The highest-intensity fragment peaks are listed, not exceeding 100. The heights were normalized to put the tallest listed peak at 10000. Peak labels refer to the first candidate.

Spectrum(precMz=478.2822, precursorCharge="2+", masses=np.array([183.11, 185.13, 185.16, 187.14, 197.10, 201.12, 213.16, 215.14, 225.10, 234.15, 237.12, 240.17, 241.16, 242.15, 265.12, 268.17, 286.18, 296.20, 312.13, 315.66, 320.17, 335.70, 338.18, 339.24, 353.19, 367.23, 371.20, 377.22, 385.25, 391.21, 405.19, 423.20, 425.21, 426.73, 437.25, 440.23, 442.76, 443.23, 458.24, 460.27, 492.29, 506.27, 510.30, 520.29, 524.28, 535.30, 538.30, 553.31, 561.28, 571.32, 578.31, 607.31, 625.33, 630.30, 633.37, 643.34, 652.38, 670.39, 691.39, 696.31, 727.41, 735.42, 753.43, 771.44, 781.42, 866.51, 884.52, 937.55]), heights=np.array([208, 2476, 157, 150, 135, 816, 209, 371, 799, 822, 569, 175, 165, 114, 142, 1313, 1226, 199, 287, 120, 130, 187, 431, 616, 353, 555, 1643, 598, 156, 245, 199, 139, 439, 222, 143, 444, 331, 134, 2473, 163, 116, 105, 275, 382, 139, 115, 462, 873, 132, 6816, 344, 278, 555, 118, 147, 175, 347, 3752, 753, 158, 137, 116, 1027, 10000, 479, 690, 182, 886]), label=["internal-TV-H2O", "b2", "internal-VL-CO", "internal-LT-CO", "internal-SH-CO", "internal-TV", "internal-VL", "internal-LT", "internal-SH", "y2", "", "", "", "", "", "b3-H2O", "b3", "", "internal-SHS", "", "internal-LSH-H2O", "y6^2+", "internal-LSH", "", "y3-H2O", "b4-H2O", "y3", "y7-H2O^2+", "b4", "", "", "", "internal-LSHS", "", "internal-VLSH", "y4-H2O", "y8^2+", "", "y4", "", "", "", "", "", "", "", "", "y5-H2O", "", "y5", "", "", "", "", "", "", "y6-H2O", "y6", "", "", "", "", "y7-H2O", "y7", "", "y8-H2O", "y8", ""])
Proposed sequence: ALTVLSHSK - almost certain
Explained intensity: 82%
Protein: Acetyl-CoA carboxylase (ACC1, Q00955)
Position in protein: 966-974
Order not fixed by the main ion series: S8-K9

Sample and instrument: Sampled organism(s): Saccharomyces cerevisiae. Sample conditions: material: affinity pull-down eluate. The digesting enzyme was trypsin. The instrument used was Orbitrap Fusion Lumos. The software merged each recognised isotope cluster into one peak at charge 1.